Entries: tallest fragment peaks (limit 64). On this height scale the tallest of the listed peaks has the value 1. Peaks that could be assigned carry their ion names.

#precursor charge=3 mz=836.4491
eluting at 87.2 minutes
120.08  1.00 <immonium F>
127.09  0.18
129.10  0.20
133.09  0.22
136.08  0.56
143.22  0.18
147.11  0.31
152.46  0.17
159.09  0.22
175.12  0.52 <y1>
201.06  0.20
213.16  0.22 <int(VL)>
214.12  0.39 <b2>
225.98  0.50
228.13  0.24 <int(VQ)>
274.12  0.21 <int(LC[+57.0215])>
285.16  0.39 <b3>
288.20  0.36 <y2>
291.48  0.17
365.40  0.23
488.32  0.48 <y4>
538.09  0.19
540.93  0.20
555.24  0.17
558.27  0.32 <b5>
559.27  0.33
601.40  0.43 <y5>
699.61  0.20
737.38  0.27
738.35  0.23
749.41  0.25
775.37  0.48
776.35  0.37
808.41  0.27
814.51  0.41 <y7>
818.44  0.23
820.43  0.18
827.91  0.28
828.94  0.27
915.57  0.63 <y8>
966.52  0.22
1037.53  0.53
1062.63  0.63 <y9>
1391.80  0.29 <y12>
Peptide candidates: {"VNALC[+57.0215]PSFVQTDLFTNVLSILR": "99%"}
Formula: C113H183N29O33S
Share of listed intensity explained: 46%
Bonds covered: 11 of 21
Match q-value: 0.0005
Protein: 15-hydroxyprostaglandin dehydrogenase [NAD(+)] (zgc:56585, A0A2U9B7U9)
Species: Scophthalmus maximus

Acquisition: The material is from Scophthalmus maximus. Turbot were injected intraperitoneally with PBS, live Edwardsiella piscicida EIB202, or inactivated EIB202 to test how immune stimulation changes the liver lipid droplet proteome. Liver lipid droplets were isolated 48 hours after injection and analysed by label-free quantitative proteomics. Sample conditions: material: liver lipid droplets; time: 48 hours post-injection; treatment: PBS injection (control). Proteins were proteolysed with trypsin. The mass spectrometer used was Q Exactive HF, with HCD as the fragmentation method.